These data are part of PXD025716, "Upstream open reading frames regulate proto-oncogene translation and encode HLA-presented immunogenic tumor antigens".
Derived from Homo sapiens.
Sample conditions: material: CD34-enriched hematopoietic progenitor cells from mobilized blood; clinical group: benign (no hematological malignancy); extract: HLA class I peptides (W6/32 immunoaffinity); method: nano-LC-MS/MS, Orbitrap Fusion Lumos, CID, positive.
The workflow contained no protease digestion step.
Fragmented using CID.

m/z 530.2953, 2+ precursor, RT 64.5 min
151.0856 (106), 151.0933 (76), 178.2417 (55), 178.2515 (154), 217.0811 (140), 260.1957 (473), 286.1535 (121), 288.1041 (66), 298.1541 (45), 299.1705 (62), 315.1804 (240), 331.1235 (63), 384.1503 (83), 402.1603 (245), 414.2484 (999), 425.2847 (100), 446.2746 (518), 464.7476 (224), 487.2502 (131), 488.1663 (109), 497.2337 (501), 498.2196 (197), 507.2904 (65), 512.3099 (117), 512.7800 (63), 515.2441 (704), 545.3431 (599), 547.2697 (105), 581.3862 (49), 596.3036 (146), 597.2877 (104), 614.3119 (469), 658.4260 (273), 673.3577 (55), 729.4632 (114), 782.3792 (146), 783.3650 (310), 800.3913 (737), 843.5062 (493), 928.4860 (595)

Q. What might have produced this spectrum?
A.
1. SENAIVWKI (99%)

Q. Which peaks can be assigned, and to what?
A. {"y2": 260.1957, "y3": 446.2746, "y4": 545.3431, "y5": 658.4260, "y6": 729.4632, "y7": 843.5062, "b2": 217.0811, "b3": 331.1235, "b4": 402.1603, "b5": 515.2441, "b6": 614.3119, "b7": 800.3913, "b8": 928.4860, "b8²⁺": 464.7476, "b4-H2O": 384.1503, "b5-H2O": 497.2337, "b5-NH3": 498.2196, "b6-H2O": 596.3036, "b6-NH3": 597.2877, "b7-H2O": 782.3792, "b7-NH3": 783.3650, "a5": 487.2502, "internal VW": 286.1535, "internal NAI": 299.1705, "internal WK": 315.1804, "internal VWK": 414.2484}

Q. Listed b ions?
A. b2, b3, b4, b5, b6, b7 and b8.

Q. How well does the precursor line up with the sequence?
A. The mass error is 0.0 ppm, as the calculated m/z is 530.2953.

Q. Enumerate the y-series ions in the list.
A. y2, y3, y4, y5, y6 and y7.